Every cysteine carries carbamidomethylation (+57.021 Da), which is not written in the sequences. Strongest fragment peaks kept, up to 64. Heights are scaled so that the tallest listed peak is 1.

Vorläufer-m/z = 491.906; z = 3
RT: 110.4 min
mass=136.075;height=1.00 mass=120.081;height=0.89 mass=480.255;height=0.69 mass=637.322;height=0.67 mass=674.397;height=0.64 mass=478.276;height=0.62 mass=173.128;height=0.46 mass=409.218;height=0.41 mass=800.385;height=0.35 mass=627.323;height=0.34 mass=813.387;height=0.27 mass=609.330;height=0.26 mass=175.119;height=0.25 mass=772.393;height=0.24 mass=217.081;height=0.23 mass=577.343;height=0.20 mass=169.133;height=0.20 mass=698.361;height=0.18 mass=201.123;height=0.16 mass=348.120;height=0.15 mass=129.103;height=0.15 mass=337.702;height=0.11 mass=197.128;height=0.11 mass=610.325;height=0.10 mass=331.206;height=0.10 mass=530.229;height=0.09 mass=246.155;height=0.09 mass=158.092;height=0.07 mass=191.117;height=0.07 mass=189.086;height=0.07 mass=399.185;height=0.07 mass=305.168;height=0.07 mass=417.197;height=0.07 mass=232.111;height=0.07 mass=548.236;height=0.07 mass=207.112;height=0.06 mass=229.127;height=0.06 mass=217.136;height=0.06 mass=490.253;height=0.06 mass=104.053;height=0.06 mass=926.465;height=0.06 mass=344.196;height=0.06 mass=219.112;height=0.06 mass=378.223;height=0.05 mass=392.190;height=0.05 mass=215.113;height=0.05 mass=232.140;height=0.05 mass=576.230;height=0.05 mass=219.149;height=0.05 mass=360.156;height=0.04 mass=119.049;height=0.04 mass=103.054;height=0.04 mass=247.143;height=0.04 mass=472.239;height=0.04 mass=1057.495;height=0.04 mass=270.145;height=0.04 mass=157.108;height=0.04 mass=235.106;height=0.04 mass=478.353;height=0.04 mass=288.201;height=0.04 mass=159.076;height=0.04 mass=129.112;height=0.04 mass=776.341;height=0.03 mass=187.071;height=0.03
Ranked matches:
* TVSEMIDAFAYAR 99%
Modified residues: none
Explained intensity: 58%
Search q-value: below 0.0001
Source protein: 1,4-dihydroxy-2-naphthoyl-CoA synthase (menB, A0ABN3ZE98)
Residues: 40-52
Taxon: Bacillus atrophaeus
Observed mass: 1472.696 Da
Order not fixed by the main ion series: T1-V2, S3-E4
Explained peaks: M immonium 104.053 | F immonium 120.081 | R immonium 129.112 | Y immonium 136.075 | y1-H2O 157.108 | y1-NH3 158.092 | int DA-CO 159.076 | a2 173.128 | y1 175.119 | int DA 187.071 | int SE-CO 189.086 | int AF-CO 191.117 | b2 201.123 | int AY-CO 207.112 | int SE 217.081 | int AF 219.112 | y2-NH3 229.127 | int AY 235.106 | y2 246.155 | b3-H2O 270.145 | int SEM 348.120 | int MID 360.156 | y3-NH3 392.190 | b4-H2O 399.185 | y3 409.218 | b4 417.197 | y4 480.255 | b5-H2O 530.229 | b5 548.236 | y5 627.323 | y6 698.361 | b7 776.341 | y7 813.387 | y8 926.465
Likely co-fragmented peptide: RFWFYPVFVGR, 3+, precursor 491.93. Ions: y2 232.140 | y3 331.206 | y4 478.276 | b3 490.253 | y5 577.343 | b4 637.322 | y6 674.397 | b5 800.385

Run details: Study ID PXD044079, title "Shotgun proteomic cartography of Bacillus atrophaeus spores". Sample origin: Bacillus atrophaeus ATCC 9372. The protease here was trypsin. The instrument in this experiment was Q Exactive HF.